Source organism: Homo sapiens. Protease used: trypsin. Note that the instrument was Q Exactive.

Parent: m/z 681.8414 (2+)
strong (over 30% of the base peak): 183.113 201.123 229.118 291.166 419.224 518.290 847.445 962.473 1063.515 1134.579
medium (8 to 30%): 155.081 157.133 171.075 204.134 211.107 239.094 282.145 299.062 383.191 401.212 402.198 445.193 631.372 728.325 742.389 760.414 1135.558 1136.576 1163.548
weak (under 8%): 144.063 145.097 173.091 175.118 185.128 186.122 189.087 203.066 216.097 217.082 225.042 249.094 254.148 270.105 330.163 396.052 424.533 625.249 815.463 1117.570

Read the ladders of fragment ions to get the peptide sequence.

The 2+ precursor ion, m/z 681.8414, has neutral mass 1361.668 Da.

For the y series, read from the C-terminus and start from water plus a proton (19.018):
y2 204.134: +185.116 = a gap, perhaps G + K
y3 291.166: +87.032 = S
y4 419.224: +128.058 = Q
y5 518.290: +99.066 = V
y6 631.372: +113.082 = L/I
y7 760.414: +129.042 = E
y8 847.445: +87.031 = S
y9 962.473: +115.028 = perhaps D
y10 1063.515: +101.042 = T
Last y -> MH+ (whole peptide): 299.16 = a gap, perhaps L/I + W

Putting the steps together: [299.16 Da]T[115.028 Da]SELVQS[185.116 Da]. This is not a full sequence. I and L are not distinguished.

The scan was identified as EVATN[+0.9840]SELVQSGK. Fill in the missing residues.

The gap of 299.16 is EVA, calculated 299.148.
The gap of 115.028 is N[+0.9840], calculated 115.027.
The gap of 185.116 is GK, calculated 185.116.
Whole peptide: calculated 1361.667 Da, measured 1361.668.

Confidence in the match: 0.99
Peak identities: 204.134 (y2) | 291.166 (y3) | 419.224 (y4) | 518.290 (y5) | 631.372 (y6) | 760.414 (y7) | 847.445 (y8) | 962.473 (y9) | 1063.515 (y10) | 229.118 (b2) | 186.122 (y2-18) | 401.212 (y4-18) | 402.198 (y4-17) | 211.107 (b2-18) | 282.145 (b3-18) | 383.191 (b4-18) | 201.123 (a2) | 145.097 (internal AT-28) | 155.081 (internal AT-18) | 173.091 (internal AT) | 189.087 (internal TN[+0.9840]-28) | 203.066 (internal N[+0.9840]S) | 216.097 (internal QS) | 217.082 (internal TN[+0.9840]) | 330.163 (internal SEL) | 445.193 (internal N[+0.9840]SEL)